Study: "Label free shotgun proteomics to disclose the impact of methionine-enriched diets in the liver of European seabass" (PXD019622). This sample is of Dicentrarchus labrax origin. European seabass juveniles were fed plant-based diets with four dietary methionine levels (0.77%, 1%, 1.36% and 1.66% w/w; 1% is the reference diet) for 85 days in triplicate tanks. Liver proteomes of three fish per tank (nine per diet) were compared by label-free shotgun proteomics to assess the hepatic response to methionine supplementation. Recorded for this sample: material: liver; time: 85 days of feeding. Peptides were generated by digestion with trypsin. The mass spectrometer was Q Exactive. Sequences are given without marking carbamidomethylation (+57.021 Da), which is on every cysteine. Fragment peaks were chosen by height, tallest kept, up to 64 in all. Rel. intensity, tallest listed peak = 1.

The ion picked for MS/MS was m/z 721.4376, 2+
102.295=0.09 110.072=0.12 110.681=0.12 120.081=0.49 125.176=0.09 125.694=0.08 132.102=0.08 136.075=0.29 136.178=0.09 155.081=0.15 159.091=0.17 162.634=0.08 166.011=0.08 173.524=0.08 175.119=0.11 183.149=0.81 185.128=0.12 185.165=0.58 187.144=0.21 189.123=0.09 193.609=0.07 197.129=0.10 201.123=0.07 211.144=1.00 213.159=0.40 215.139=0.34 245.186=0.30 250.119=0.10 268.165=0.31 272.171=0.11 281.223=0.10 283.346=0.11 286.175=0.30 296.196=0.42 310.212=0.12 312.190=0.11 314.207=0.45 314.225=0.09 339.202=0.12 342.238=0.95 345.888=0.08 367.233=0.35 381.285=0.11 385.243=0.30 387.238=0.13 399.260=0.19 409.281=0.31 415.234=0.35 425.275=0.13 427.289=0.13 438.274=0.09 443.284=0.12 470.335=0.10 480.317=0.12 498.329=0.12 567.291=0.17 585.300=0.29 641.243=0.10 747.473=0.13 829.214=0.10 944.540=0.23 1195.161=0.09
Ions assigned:
imm(F): 120.081
y_1: 132.102
a_2: 185.165
b_2: 213.159
y_2: 245.186
PGL internal: 268.165
TIA internal: 286.175
b_3-H2O: 296.196
TPL internal: 312.190
b_3: 314.207
IAPG internal: 339.202
y_3: 342.238
ITIA internal: 399.260
b_4-H2O: 409.281
PGLF internal: 415.234
y_4-H2O: 425.275
b_4: 427.289
y_4: 443.284
a_5: 470.335
b_5-H2O: 480.317
b_5: 498.329
b_8-H2O: 747.473
y_9: 944.540
Leading candidate: VITIAPGLFSTPLL
Posterior probability: 99%
Chemical formula: C70H116N14O18; Theoretical neutral mass: 1440.8592 Da; Intensity explained: 49%; Bonds covered: 8 of 13; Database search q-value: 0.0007; Source protein: 3-hydroxyacyl-CoA dehydrogenase type-2 (A0A8P4GI44); Residues: 211-224; Taxon: Dicentrarchus labrax; Order not fixed by the main ion series: V1-I2, P6-S10